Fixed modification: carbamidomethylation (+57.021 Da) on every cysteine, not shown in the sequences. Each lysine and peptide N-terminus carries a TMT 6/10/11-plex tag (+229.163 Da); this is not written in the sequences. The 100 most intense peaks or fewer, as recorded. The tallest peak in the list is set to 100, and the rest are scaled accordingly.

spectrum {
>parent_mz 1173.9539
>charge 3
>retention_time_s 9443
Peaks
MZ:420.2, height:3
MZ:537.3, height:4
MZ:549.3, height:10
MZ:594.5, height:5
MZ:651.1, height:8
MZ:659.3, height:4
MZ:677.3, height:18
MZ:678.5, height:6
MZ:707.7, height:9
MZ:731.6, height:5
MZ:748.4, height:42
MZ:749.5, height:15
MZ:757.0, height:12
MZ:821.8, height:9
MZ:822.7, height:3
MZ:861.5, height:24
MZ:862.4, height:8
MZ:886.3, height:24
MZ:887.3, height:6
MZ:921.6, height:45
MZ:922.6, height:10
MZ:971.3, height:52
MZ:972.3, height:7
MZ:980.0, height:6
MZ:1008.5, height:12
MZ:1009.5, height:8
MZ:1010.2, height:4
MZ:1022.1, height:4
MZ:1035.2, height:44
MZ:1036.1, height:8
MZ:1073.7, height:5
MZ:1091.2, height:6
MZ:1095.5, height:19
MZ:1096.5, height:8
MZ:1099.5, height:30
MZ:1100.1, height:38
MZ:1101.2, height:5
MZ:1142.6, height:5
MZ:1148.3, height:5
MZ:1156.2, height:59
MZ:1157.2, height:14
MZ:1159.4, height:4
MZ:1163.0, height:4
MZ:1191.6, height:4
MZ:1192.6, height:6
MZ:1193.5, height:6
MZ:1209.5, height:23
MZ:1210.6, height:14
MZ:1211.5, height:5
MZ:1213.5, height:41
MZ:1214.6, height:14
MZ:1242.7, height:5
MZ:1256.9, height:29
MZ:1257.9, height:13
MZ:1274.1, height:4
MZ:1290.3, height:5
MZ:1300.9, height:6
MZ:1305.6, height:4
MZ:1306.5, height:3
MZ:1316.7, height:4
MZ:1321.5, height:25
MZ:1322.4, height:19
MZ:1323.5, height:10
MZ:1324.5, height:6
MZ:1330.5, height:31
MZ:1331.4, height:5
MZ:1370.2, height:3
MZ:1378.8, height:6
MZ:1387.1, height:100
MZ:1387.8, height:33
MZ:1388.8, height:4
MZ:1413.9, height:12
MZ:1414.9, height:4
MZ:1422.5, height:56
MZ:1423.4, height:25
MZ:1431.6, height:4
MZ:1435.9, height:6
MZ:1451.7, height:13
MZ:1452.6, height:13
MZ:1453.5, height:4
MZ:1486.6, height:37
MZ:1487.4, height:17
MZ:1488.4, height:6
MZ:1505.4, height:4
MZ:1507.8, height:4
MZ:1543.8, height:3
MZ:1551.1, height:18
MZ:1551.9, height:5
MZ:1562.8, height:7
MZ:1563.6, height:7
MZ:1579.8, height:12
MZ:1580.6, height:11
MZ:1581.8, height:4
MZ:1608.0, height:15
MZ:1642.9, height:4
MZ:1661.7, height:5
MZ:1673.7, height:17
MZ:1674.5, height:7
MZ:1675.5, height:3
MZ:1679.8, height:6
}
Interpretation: KLNSGDNLIVEEAVQELNSFLAQENMR (almost certain, 99%)
Monoisotopic mass: 3518.8445 Da | Precursor error: -1.3 ppm | Bond coverage: 19 of 26 | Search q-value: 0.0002 | Protein: E3 ubiquitin-protein ligase BRE1A (RNF20, Q5VTR2) | Organism: Homo sapiens | Measured neutral mass: 3518.840 Da
Annotation:
y3 420.2
b6²⁺ 537.3
y4 549.3
y5-H2O 659.3
y5 677.3
y5 M+1 678.5
b9²⁺ 707.7
y6 748.4
y6 M+1 749.5
b10²⁺ 757.0
b11²⁺ 821.8
y7 861.5
y7 M+1 862.4
b12²⁺ 886.3
b13²⁺ 921.6
b14²⁺ 971.3
y8 1008.5
y8 M+1 1009.5
b15²⁺ 1035.2
b6 1073.7
y9 1095.5
y9 M+1 1096.5
b16²⁺ 1099.5
b17²⁺ 1156.2
y10-H2O 1191.6
y10 1209.5
y10 M+1 1210.6
b18²⁺ 1213.5
b19²⁺ 1256.9
y11-NH3 1305.6
y11-NH3 M+1 1306.5
b20-H2O²⁺ 1321.5
b20²⁺ 1330.5
b21²⁺ 1387.1
b9 1413.9
b9 M+1 1414.9
b22²⁺ 1422.5
y12 1451.7
y12 M+1 1452.6
b23²⁺ 1486.6
b24²⁺ 1551.1
y13-NH3 1562.8
y13-NH3 M+1 1563.6
y13 1579.8
y13 M+1 1580.6
b25²⁺ 1608.0
b26²⁺ 1673.7

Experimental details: The sample was obtained from Homo sapiens. Cleaved with trypsin. The instrument was Orbitrap Fusion Lumos, and the fragmentation method was CID. Fragment masses are of low resolution, good to about 0.5 m/z.